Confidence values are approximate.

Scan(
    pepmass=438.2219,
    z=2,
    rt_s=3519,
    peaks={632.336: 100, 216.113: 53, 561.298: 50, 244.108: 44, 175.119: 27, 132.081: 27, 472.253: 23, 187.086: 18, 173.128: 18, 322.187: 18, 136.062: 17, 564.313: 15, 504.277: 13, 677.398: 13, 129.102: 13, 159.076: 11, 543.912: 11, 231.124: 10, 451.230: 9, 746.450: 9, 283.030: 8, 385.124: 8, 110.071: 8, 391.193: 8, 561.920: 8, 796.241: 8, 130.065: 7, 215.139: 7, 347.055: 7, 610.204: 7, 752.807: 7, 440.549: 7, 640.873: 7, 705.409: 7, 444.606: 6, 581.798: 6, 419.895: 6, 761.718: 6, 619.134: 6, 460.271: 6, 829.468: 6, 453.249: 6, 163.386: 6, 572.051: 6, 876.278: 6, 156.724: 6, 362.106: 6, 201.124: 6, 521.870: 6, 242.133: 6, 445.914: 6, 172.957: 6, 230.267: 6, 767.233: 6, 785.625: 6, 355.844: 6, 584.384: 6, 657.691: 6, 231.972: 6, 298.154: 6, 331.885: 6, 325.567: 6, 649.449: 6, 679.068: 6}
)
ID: GWAGLTDR
P(correct): 99%
Modified residues: none; Theoretical neutral mass: 874.4297 Da; Error: -0.5 ppm; Bond coverage: 5 of 7; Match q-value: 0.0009; Organism: Chlamydomonas reinhardtii; Measured neutral mass: 874.429 Da; Order not shown by the fragments: G1-W2, T6-D7
What each peak is:
| m/z | ion |
|---|---|
| 175.119 | y(1) |
| 216.113 | a(2) |
| 244.108 | b(2) |
| 391.193 | y(3) |
| 504.277 | y(4) |
| 561.298 | y(5) |
| 632.336 | y(6) |

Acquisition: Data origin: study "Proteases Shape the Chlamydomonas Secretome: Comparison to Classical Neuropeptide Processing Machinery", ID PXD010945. Sample organism: Chlamydomonas reinhardtii. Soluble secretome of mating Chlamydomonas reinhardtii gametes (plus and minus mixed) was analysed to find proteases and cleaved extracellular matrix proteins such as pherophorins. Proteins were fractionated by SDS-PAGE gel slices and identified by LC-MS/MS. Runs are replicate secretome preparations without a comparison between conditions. Recorded for this sample: material: soluble secretome of mating gametes; extract: SDS-PAGE gel slice, tryptic digest. Cleaved with trypsin. Which instrument? Orbitrap Fusion.